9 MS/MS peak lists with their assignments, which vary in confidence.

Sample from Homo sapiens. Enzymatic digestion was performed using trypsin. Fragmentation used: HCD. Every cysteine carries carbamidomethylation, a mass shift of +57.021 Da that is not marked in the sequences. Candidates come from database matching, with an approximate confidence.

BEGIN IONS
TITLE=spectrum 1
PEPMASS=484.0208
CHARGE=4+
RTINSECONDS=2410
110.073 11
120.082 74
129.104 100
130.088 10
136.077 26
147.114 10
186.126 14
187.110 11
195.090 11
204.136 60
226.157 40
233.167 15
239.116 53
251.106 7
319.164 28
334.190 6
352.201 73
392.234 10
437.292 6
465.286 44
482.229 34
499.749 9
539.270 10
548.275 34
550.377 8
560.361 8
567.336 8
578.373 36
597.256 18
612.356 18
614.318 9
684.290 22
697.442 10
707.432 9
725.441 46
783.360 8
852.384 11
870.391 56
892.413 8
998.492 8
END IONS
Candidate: THILLFLPKSVSDYDGK, probability 0.99
Mods: none; Precursor error: +9.5 ppm; Protein match: Protein disulfide-isomerase (P4HB, P07237); Organism: Homo sapiens
What each peak is:
ion	m/z
y1	147.114
y2	204.136
y3	319.164
y4	482.229
y5	597.256
y6	684.290
y7	783.360
y8	870.391
y9	998.492
y9²⁺	499.749
y10²⁺	548.275
b2	239.116
b3	352.201
b4	465.286
b5	578.373
b6	725.441
y1-H2O	129.104
y1-NH3	130.088
y2-H2O	186.126
y2-NH3	187.110
y8-H2O	852.384
y10-H2O²⁺	539.270
b3-H2O	334.190
b5-H2O	560.361
b6-H2O	707.432
a4	437.292
a5	550.377
a6	697.442
int(PK)	226.157
int(PKSVSD)	614.318
imm. H	110.073
imm. F	120.082
imm. Y	136.077

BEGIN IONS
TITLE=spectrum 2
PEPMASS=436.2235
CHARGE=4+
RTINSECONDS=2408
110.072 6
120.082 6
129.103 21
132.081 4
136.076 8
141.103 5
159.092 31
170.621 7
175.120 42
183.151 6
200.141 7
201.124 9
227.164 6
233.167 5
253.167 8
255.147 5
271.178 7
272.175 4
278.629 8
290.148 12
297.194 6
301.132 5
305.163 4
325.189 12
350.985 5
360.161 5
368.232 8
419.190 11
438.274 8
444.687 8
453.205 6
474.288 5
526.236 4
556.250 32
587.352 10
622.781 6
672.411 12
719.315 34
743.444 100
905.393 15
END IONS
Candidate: AKAPIQDIWYHEDR, probability 0.99
Mods: none; Precursor error: +3.7 ppm; Protein match: Small ribosomal subunit protein mS23 (MRPS23, Q9Y3D9); Organism: Homo sapiens
What each peak is:
ion	m/z
y1	175.120
y2	290.148
y3	419.190
y4	556.250
y4²⁺	278.629
y5	719.315
y5²⁺	360.161
y6	905.393
y6²⁺	453.205
b2	200.141
b3	271.178
b4	368.232
y6-NH3²⁺	444.687
b3-H2O	253.167
int(KAP)	297.194
int(YH)	301.132
imm. H	110.072
imm. Y	136.076
imm. W	159.092

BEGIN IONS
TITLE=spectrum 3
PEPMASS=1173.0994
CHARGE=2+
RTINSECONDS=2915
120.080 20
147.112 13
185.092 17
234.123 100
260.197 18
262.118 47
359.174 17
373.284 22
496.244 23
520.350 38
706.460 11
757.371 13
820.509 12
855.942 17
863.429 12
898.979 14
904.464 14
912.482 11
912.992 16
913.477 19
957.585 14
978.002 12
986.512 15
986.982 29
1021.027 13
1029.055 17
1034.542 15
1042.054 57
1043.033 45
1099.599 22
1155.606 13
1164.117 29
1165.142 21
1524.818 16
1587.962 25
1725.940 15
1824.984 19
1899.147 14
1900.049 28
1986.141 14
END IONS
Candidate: NFPSPVDAAFRQGHNSVFLIK selected as M+1, probability 0.80; NFPSPVDAAFRQ(+0.98)GHNSVFLIK, probability 0.10; something else, probability 0.10
Deamidation and a 13C precursor both add about 1 Da.
Protein match: Hemopexin (HPX, P02790); Organism: Homo sapiens
What each peak is (top candidate):
ion	m/z
y1	147.112
y2	260.197
y3	373.284
y4	520.350
y6	706.460
y7	820.509
y19²⁺	1042.054
b2	262.118
b3	359.174
b19²⁺	1043.033
a2	234.123
prec-NH3²⁺	1164.117
int(PS)	185.092
int(PSPVD)	496.244
imm. F	120.080

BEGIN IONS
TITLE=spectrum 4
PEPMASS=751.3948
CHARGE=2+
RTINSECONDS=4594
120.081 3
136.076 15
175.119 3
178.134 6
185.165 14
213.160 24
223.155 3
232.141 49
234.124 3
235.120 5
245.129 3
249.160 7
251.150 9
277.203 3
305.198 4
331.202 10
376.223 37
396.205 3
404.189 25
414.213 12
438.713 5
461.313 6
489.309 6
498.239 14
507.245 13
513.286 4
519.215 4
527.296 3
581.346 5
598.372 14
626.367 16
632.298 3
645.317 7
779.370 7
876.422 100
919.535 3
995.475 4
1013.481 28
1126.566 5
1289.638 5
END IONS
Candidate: LVYIHPFIDGN(+0.98)GR, probability 0.99
Mods: deamidation on N11; Precursor error: +1.7 ppm; Protein match: Protein adenylyltransferase FICD (FICD, Q9BVA6); Organism: Homo sapiens
What each peak is:
ion	m/z
y1	175.119
y2	232.141
y4	404.189
y5	519.215
y6	632.298
y7	779.370
y8	876.422
y8²⁺	438.713
y9	1013.481
y9²⁺	507.245
y10	1126.566
y11	1289.638
y11²⁺	645.317
b2	213.160
b3	376.223
b4	489.309
b5	626.367
y9-H2O	995.475
y9-H2O²⁺	498.239
a2	185.165
a4	461.313
a5	598.372
int(IH-CO)	223.155
int(HP)	235.120
int(PF)	245.129
int(IH)	251.150
int(YIH)	414.213
int(VYIH)	513.286
imm. F	120.081
imm. Y	136.076

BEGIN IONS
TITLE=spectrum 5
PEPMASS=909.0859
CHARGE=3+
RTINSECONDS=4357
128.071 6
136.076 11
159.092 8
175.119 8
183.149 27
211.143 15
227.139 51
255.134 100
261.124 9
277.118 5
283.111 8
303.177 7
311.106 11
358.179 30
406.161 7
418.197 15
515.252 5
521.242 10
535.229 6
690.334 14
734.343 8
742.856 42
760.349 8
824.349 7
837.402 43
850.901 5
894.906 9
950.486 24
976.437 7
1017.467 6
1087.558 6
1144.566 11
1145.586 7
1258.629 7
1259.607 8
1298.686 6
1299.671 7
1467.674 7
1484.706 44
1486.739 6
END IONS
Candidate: (+42.01)-VEYPIMYSTDPENGHIFNCIQR, probability 0.90
Mods: acetylation on the N-terminus; Precursor error: +1.7 ppm; Protein match: Glutathione S-transferase 3, mitochondrial (MGST3, O14880); Organism: Homo sapiens
What each peak is:
ion	m/z
y1	175.119
y2	303.177
y5	690.334
y6	837.402
y7	950.486
y9	1144.566
y12	1484.706
y12²⁺	742.856
y14²⁺	850.901
y12-NH3	1467.674
y12-NH3²⁺	734.343
int(IFNC)	535.229
imm. Y	136.076

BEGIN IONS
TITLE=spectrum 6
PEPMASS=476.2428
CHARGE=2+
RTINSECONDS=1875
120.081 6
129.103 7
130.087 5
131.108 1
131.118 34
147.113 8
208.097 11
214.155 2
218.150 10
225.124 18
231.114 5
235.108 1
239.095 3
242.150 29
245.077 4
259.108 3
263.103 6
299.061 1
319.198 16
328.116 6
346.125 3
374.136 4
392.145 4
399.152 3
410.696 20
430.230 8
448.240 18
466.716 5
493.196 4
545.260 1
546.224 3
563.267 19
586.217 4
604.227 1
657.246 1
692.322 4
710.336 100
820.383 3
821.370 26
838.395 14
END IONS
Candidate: LQFDETAK, probability 0.99
Mods: none; Precursor error: +0.1 ppm; Protein match: RIB43A-like with coiled-coils protein 2 (RIBC2, Q9H4K1); Organism: Homo sapiens
What each peak is:
ion	m/z
y1	147.113
y2	218.150
y3	319.198
y4	448.240
y5	563.267
y6	710.336
y7	838.395
b2	242.150
y1-H2O	129.103
y1-NH3	130.087
y4-H2O	430.230
y5-H2O	545.260
y6-H2O	692.322
y7-H2O	820.383
y7-NH3	821.370
y7-H2O²⁺	410.696
b2-NH3	225.124
a2	214.155
int(FD-CO)	235.108
int(DE)	245.077
int(FD)	263.103
int(DET-H2O)	328.116
int(DET)	346.125
int(FDE-H2O)	374.136
int(FDE)	392.145
int(FDET)	493.196
imm. F	120.081

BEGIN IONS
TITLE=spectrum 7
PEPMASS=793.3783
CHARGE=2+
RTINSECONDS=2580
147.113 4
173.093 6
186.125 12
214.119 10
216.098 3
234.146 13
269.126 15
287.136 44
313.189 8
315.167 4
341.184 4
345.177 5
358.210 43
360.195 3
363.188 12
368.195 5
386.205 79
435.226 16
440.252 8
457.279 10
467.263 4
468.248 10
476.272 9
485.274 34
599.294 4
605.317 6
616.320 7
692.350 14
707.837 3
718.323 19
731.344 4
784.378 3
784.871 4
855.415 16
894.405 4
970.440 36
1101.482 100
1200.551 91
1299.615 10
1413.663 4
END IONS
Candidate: ATNVVMN(+0.98)YSEIESK, probability 0.99
Mods: deamidation on N7; Precursor error: +5.0 ppm; Protein match: Clathrin interactor 1 (CLINT1, Q14677); Organism: Homo sapiens
What each peak is:
ion	m/z
y1	147.113
y2	234.146
y3	363.188
y4	476.272
y5	605.317
y6	692.350
y7	855.415
y8	970.440
y9	1101.482
y10	1200.551
y11	1299.615
y12	1413.663
b2	173.093
b3	287.136
b4	386.205
b5	485.274
b6	616.320
b7	731.344
b8	894.405
y3-H2O	345.177
b3-H2O	269.126
b4-H2O	368.195
b5-H2O	467.263
b5-NH3	468.248
b6-NH3	599.294
a4	358.210
a5	457.279
prec-H2O²⁺	784.378
prec-NH3²⁺	784.871
int(NV-CO)	186.125
int(NV)	214.119
int(TN)	216.098
int(NVV)	313.189
int(TNV)	315.167

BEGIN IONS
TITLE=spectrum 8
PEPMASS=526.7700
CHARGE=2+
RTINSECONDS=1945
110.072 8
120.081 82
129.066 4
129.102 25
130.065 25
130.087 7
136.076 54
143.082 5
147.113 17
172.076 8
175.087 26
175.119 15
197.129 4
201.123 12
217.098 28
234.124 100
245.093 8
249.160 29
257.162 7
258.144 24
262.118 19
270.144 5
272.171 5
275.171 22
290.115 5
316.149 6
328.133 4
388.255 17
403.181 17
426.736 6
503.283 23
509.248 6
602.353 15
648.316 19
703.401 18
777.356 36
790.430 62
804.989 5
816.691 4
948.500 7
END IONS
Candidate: NFSTVDIQK selected as M+1, probability 0.85; something else, probability 0.15
Mods: none; Protein match: DNA mismatch repair protein Msh2 (MSH2, P43246); Organism: Homo sapiens
What each peak is:
ion	m/z
y1	147.113
y2	275.171
y3	388.255
y4	503.283
y5	602.353
y6	703.401
y7	790.430
b2	262.118
y1-H2O	129.102
y1-NH3	130.087
y2-H2O	257.162
y2-NH3	258.144
b2-NH3	245.093
a2	234.124
int(TV)	201.123
int(TVD)	316.149
int(STVD)	403.181
imm. F	120.081

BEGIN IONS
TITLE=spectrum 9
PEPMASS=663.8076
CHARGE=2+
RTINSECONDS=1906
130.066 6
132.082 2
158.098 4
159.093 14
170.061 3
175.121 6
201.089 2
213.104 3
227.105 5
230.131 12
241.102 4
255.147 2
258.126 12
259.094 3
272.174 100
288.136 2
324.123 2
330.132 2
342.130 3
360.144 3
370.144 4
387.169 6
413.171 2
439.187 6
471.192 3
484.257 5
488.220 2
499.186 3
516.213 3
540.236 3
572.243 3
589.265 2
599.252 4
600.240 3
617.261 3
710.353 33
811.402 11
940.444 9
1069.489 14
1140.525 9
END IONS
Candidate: WAEETPEPDPR, probability 0.99
Mods: none; Precursor error: +8.9 ppm; Protein match: Leucine-rich repeat-containing protein 10 (LRRC10, Q5BKY1); Organism: Homo sapiens
What each peak is:
ion	m/z
y1	175.121
y2	272.174
y4	484.257
y6	710.353
y7	811.402
y8	940.444
y9	1069.489
y10	1140.525
b2	258.126
b3	387.169
b4	516.213
b5	617.261
y2-NH3	255.147
b5-H2O	599.252
a2	230.131
a4	488.220
a5	589.265
int(AE)	201.089
int(PE)	227.105
int(EE)	259.094
int(EPD-H2O)	324.123
int(AEE)	330.132
int(EPD)	342.130
int(EET)	360.144
int(PEPD)	439.187
imm. W	159.093